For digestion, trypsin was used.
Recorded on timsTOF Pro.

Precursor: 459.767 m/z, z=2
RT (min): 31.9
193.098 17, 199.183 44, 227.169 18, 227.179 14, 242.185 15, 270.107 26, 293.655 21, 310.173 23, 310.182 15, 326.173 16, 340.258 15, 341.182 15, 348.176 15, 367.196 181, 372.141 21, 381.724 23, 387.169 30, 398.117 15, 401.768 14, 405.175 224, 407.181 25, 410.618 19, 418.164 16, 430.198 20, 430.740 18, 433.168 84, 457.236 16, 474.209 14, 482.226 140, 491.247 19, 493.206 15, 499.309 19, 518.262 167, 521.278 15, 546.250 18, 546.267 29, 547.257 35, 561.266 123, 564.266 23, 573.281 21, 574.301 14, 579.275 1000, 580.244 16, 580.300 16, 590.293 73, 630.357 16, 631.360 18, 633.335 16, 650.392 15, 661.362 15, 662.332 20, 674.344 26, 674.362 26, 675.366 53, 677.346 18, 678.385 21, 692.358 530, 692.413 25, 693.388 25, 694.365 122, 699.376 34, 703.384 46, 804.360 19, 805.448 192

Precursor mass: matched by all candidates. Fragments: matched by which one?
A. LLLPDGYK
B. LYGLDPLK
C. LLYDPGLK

A, i.e. LLLPDGYK. The counts of b and y ions that match are 8 for A, 1 for B and 3 for C.

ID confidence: 0.99
Ion assignments:
- y5, 579.28
- y6, 692.36
- y7, 805.45
- y3, 367.20
- y4, 482.23
- y5-H2O, 561.27
- int PDGY, 433.17
- a2, 199.18
- int PDG, 270.11
- y6-H2O, 674.34
- y2, 310.17
- b3, 340.26
- b2, 227.18